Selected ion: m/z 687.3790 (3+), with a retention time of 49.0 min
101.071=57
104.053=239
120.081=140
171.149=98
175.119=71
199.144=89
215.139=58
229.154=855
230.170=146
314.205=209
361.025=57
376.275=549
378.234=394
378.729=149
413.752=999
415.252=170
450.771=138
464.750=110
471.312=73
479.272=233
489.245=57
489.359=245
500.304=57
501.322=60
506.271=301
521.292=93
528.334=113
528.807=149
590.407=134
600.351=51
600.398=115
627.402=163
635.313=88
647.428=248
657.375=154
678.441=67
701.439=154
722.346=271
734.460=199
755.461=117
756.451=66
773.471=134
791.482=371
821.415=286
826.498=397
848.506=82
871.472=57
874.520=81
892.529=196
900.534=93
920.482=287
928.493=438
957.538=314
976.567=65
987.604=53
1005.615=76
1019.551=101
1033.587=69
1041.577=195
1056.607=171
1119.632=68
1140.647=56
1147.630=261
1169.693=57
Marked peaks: y1 (175.119), y4 (506.271), y5 (635.313), y6 (722.346), y7 (821.415), y8 (920.482), y9 (1019.551), b3 (471.312), b4 (600.351), b5 (657.375), b6 (756.451), b7 (871.472), b8 (928.493), b9 (1041.577), b10 (1140.647), y4-NH3 (489.245), immonium F (120.081), cleaved tag (230.170)
Interpretation: (tmt)-GAIEGVDGLVVVSEPSFR
Posterior probability: 0.99
Calculated mass: 2059.1153 Da; Cleavages seen: 13 of 17; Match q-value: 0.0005; Order taken from the database: G1-I3, P15-F17
Another precursor seems to contribute: (tmt)-GQLVQAMVLTGSGTIK(tmt) (3+, m/z 687.74): y1 (376.275), b2 (415.252), y2 (489.359), b3 (528.334), y3 (590.407), b4 (627.402), y4 (647.428), y5 (734.460), b5 (755.461), y6 (791.482), b6 (826.498), y7 (892.529), b7 (957.538), y8 (1005.615), b8 (1056.607), b9 (1169.693)

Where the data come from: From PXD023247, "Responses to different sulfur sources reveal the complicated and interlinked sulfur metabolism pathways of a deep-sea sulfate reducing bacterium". Material from Oceanidesulfovibrio marinus was analysed. Sample details: run type: fraction series; strain: CS1; material: cells. Protein cleavage by trypsin. Instrument: Q Exactive Plus; fragmentation: HCD.